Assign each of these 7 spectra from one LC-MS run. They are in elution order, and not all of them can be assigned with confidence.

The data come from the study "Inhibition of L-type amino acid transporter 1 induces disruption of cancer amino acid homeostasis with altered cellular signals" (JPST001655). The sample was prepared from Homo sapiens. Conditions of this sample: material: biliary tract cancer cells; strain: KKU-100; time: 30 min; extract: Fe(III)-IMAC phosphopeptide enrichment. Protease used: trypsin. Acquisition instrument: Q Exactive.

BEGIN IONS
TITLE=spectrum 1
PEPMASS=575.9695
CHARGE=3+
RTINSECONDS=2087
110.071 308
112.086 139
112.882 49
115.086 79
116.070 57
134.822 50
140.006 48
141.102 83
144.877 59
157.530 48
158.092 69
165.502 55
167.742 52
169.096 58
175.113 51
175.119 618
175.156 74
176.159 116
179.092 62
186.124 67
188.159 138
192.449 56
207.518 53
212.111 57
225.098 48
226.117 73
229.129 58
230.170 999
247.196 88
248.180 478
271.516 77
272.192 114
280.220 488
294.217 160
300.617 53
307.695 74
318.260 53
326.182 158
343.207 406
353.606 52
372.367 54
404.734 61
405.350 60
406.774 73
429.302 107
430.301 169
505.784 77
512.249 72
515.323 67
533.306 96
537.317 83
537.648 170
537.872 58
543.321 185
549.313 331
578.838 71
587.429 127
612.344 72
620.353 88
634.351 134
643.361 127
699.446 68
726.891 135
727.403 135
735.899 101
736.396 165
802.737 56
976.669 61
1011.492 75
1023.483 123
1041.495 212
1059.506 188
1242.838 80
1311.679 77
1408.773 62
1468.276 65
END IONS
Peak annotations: y1 +R = 175.12, y3 +PA = 343.21, b1 +[+229.1629]-K[+229.1629] = 587.43, b1^2 = 294.22, b3^2 +PQ = 406.77, b6^2 +SSS = 537.32, y1-NH3 = 158.09, y2-NH3 = 229.13, y3-NH3 = 326.18, y10-H3PO4 = 1041.50, b7-H3PO4^2 = 578.84, b8-H3PO4^2 = 643.36, b10-H3PO4^2 = 727.40, parent-H3PO4^3 = 543.32, R-NH3 immonium = 112.09, tag ion = 230.17
Candidates: {"[+229.1629]-K[+229.1629]PQSSST[+79.9663]EPAR": "40%", "[+229.1629]-K[+229.1629]PQSS[+79.9663]STEPAR": "25%", "[+229.1629]-K[+229.1629]PQSSS[+79.9663]TEPAR": "20%", "[+229.1629]-K[+229.1629]PQS[+79.9663]SSTEPAR": "15%"}
The doubt is over which residue is modified.
Taxon: Homo sapiens

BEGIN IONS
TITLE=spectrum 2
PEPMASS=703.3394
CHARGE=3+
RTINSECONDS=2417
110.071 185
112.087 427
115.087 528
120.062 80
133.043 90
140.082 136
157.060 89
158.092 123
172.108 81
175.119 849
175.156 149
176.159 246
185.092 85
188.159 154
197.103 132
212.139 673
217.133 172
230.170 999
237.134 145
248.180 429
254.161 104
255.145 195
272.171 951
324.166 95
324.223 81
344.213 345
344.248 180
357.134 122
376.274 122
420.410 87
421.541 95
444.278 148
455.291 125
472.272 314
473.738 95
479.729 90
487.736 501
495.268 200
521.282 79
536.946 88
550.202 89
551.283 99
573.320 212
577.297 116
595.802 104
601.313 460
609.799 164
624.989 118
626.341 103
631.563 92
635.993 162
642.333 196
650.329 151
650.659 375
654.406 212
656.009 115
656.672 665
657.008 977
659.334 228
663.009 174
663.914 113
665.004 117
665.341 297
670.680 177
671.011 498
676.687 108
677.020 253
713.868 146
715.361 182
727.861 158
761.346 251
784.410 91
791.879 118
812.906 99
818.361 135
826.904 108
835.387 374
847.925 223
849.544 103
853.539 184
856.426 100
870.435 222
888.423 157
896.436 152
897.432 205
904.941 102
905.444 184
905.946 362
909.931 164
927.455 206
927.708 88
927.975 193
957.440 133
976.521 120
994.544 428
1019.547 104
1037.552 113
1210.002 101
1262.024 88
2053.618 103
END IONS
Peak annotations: y1 +R = 175.12, y2 +P = 272.17, b1 +[+229.1629]-N = 344.21, b2 +Q = 472.27, b3 +E = 601.31, b4 +C[+57.0215] = 761.35, b5 +G = 818.36, b6^2 +R = 487.74, b8^2 +PF = 609.80, y1-NH3 = 158.09, y2-H2O = 254.16, y2-NH3 = 255.15, b6-NH3 = 957.44, b10-NH3^2 = 727.86, b12-NH3^2 = 826.90, a2 = 444.28, a3 = 573.32, parent-H3PO4^3 = 670.68, R-NH3 immonium = 112.09, C(cam) immonium = 133.04, tag ion = 230.17
Candidates: {"[+229.1629]-NQEC[+57.0215]GRPFPRPTS[+79.9663]PR": "95%"}
Chemical formula: C83[13C]4H140N28[15N]O28PS
Calculated monoisotopic mass: 2106.9985 Da
Precursor error: -1.0 ppm
Taxon: Homo sapiens
Residues the ladder does not order: P7-F8, P9-S13

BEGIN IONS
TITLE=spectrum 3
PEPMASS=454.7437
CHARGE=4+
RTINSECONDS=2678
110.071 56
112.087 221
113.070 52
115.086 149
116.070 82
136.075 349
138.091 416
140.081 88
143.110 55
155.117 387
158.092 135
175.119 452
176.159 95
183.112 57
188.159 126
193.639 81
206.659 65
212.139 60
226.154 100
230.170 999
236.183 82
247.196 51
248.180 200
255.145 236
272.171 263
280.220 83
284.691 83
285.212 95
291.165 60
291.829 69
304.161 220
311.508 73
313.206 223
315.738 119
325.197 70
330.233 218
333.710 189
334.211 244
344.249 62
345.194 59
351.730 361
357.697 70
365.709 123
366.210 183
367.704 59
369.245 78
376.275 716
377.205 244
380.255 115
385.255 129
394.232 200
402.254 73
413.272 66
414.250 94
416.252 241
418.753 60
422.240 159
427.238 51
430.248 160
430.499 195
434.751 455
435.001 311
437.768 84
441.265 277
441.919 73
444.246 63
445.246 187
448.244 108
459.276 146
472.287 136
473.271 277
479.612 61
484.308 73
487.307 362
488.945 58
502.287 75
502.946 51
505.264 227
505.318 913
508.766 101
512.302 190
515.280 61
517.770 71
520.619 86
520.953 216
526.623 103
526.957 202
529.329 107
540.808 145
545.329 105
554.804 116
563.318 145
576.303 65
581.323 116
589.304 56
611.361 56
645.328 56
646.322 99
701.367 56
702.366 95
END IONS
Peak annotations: y1 +R = 175.12, y2 +P = 272.17, y3 +L = 385.26, b2^2 +[+229.1629]-K[+229.1629]D = 351.73, b3^2 +E = 416.25, b4^2 +N = 473.27, b5^2 +Y = 554.80, b6^3 +R = 422.24, y1-NH3 = 158.09, y2-NH3 = 255.15, y7-H3PO4^2 = 444.25, y8-H3PO4^2 = 508.77, parent-H3PO4^4 = 430.25, R-NH3 immonium = 112.09, Y immonium = 136.08, tag ion = 230.17, parent-H3PO4^4+i = 430.50
Candidates: {"[+229.1629]-K[+229.1629]DENYRS[+79.9663]LPR": "80%", "[+229.1629]-K[+229.1629]DENY[+79.9663]RSLPR": "20%"}
The doubt is over which residue is modified.
Taxon: Homo sapiens

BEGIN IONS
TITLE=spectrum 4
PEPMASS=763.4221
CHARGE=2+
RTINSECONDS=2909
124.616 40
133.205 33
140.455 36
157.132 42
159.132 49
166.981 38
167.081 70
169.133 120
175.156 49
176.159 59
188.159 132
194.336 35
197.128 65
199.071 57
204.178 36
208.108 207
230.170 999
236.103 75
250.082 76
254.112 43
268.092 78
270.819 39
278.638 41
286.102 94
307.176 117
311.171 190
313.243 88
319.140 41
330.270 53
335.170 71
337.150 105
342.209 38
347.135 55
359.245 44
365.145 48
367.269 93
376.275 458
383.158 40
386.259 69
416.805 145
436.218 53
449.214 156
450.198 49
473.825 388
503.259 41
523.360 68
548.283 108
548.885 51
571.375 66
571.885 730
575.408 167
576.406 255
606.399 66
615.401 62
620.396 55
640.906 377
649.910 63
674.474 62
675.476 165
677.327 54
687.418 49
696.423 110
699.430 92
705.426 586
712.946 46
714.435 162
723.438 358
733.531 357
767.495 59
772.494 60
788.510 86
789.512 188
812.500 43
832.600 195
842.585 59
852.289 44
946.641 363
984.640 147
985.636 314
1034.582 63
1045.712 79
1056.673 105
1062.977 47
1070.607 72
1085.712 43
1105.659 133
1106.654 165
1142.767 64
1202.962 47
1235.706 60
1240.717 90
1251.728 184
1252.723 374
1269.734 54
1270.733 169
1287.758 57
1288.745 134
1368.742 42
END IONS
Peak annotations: y1 +K[+229.1629] = 376.28, y2 +K[+229.1629] = 733.53, y3 +V = 832.60, y4 +N = 946.64, y4^2 = 473.83, y5 +V = 1045.71, y5^2 = 523.36, y6 +P = 1142.77, y6^2 = 571.89, y1-NH3 = 359.25, y7-H3PO4^2 = 606.40, y8-H3PO4^2 = 649.91, b2-H2O = 199.07, b3-H3PO4 = 286.10, b4-H3PO4 = 383.16, parent-H3PO4^2 = 714.44, int PVN = 311.17, int NVK[+229.1629] = 571.38, int PVNVK[+229.1629] = 767.50, tag ion = 230.17
Candidates: {"[+42.0106]-SSS[+79.9663]PVNVK[+229.1629]K[+229.1629]": "60%", "[+42.0106]-SS[+79.9663]SPVNVK[+229.1629]K[+229.1629]": "35%"}
The doubt is over which residue is modified.
Taxon: Homo sapiens

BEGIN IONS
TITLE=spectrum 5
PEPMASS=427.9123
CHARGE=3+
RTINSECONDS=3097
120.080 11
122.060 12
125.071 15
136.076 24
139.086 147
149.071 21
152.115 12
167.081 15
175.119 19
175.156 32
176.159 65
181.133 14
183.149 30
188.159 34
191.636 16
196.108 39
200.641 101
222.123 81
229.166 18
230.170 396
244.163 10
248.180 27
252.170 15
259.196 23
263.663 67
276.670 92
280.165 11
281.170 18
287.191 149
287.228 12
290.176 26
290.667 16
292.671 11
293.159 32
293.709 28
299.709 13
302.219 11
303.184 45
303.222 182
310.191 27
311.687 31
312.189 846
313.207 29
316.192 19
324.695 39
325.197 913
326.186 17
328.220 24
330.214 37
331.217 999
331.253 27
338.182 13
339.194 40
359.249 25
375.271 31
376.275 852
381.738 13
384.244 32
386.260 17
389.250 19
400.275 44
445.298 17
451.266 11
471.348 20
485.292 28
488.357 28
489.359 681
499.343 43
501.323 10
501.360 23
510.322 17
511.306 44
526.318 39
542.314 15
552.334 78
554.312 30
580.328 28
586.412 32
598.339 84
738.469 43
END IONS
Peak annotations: y1 +K[+229.1629] = 376.28, y2 +I = 489.36, y3 +P = 586.41, y3^2 = 293.71, b1 +[+229.1629]-T = 331.22, y1-NH3 = 359.25, y2-H2O = 471.35, y4-H3PO4^2 = 328.22, b3-H2O = 511.31, b4-H3PO4 = 598.34, a1 = 303.22, a2 = 400.28, a3 = 501.32, tag ion = 230.17
Candidates: {"[+229.1629]-TPTS[+79.9663]PIK[+229.1629]": "70%", "[+229.1629]-TPTS[+79.9663]PLK[+229.1629]": "25%"}
The sequence fits with Ile and with Leu.

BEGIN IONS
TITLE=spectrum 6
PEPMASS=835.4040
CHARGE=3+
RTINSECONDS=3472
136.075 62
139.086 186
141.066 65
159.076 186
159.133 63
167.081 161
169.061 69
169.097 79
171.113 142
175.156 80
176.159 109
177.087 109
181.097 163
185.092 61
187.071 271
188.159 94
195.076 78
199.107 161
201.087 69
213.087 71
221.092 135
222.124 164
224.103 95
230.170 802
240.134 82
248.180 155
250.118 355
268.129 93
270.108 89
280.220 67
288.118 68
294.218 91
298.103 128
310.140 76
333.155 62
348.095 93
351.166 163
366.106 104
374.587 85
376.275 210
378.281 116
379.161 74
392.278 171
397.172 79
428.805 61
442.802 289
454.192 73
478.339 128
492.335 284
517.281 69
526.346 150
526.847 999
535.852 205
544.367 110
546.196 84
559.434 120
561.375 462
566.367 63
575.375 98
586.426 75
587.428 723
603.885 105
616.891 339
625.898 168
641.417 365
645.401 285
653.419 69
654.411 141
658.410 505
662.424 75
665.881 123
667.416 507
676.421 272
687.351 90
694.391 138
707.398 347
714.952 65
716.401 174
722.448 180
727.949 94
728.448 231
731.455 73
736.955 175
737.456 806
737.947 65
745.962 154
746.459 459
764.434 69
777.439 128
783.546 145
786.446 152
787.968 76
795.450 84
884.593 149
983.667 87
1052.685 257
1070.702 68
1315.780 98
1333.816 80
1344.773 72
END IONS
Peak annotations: y2 +AS = 177.09, b1 +[+229.1629]-K[+229.1629] = 587.43, b1^2 = 294.22, b3 +PV = 783.55, b3^2 = 392.28, b4 +T = 884.59, b4^2 = 442.80, b5 +V = 983.67, b5^2 = 492.34, y2-H2O = 159.08, y3-H2O = 288.12, b6-H3PO4 = 1052.69, b6-H3PO4^2 = 526.85, b7-H3PO4^2 = 575.38, b8-H3PO4^2 = 625.90, b8-H2O^2 = 665.88, b9-H3PO4^2 = 676.42, b9-H2O^2 = 716.40, a1 = 559.43, int S[+79.9663]PT-H2O = 348.10, int S[+79.9663]PT = 366.11, tag ion = 230.17
Candidates: {"[+229.1629]-K[+229.1629]PVTVS[+79.9663]PTTPTS[+79.9663]PTEGEAS": "55%", "[+229.1629]-K[+229.1629]PVTVS[+79.9663]PTT[+79.9663]PTSPTEGEAS": "20%", "[+229.1629]-K[+229.1629]PVTVS[+79.9663]PTTPT[+79.9663]SPTEGEAS": "10%"}
The doubt is over which residue is modified.
Taxon: Homo sapiens

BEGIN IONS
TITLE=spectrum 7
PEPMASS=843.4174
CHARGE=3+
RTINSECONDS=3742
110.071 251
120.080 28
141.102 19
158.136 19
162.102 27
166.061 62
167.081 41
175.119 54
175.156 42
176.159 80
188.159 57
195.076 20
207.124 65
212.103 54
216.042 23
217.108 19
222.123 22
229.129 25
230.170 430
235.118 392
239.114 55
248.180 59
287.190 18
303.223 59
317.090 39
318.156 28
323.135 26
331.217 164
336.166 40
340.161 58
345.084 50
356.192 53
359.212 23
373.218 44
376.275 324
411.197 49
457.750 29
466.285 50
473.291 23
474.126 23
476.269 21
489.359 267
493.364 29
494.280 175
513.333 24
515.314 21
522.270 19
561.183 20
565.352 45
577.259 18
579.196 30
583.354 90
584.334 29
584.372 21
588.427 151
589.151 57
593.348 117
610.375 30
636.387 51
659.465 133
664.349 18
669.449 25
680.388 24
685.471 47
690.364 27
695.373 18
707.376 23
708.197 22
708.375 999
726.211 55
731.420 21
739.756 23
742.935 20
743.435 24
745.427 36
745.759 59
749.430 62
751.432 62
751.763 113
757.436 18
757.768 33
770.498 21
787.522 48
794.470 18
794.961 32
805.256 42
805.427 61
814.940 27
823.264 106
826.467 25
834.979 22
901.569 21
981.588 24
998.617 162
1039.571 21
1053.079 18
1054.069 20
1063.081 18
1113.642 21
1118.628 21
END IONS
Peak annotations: y1 +K[+229.1629] = 376.28, y2 +L = 489.36, y3 +V = 588.43, y4 +A = 659.47, y5 +Q = 787.52, y6 +N = 901.57, y7 +P = 998.62, y8 +D = 1113.64, b1 +[+229.1629]-T = 331.22, b2 +Y = 494.28, b3 +V = 593.35, b4 +D = 708.38, b5 +P = 805.43, b7^2 +HT = 522.27, y5-NH3 = 770.50, y7-NH3 = 981.59, b2-H2O = 476.27, b4-H2O = 690.36, a1 = 303.22, a2 = 466.29, a3 = 565.35, int PH-CO = 207.12, int PN = 212.10, int PH = 235.12, int HT = 239.11, int TY[+79.9663]-CO = 317.09, int PHT-H2O = 318.16, int PHT = 336.17, int PNQ = 340.16, int TY[+79.9663] = 345.08, int PNQA = 411.20, int TY[+79.9663]E = 474.13, int PHTY[+79.9663] = 579.20, int TY[+79.9663]ED = 589.15, int PHTY[+79.9663]ED = 823.26, H immonium = 110.07, Y(ph) immonium = 216.04, tag ion = 230.17
Candidates: {"[+229.1629]-TYVDPHTY[+79.9663]EDPNQAVLK[+229.1629]": "95%"}
Chemical formula: C105[13C]8H173N24[15N]2O37P
Calculated monoisotopic mass: 2527.2402 Da
Precursor error: -3.9 ppm
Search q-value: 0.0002
Taxon: Homo sapiens
Residues the ladder does not order: H6-T7, Y8-E9